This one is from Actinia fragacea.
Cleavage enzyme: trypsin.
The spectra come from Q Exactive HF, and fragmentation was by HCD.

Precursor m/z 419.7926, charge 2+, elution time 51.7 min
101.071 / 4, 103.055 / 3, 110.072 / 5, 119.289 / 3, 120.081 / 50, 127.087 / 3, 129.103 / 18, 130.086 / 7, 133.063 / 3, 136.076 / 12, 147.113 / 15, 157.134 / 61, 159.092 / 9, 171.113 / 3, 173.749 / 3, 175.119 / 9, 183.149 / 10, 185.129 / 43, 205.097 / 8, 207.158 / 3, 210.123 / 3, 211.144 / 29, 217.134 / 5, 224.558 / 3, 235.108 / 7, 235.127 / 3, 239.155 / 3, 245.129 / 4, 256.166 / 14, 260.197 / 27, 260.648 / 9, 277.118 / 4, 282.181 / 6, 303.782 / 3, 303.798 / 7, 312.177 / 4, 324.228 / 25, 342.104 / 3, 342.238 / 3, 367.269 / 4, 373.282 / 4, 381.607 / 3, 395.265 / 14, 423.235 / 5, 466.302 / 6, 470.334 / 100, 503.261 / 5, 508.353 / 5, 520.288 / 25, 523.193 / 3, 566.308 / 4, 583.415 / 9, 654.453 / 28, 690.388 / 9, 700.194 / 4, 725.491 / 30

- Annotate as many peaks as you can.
  147.113  y1
260.197  y2
373.282  y3
470.334  y4
583.415  y5
654.453  y6
725.491  y7
185.129  b2
256.166  b3
466.302  b5
129.103  y1-H2O
130.086  y1-NH3
157.134  a2
183.149  int. IP-CO
211.144  int. IP
282.181  int. AIP
324.228  int. IPL
395.265  int. AIPL

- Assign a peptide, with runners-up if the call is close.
  LAAIPLLK (near certain)

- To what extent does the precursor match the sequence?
  Since the calculated m/z is 419.7917, the error works out to +2.2 ppm.

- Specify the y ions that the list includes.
  y1, y2, y3, y4, y5, y6 and y7.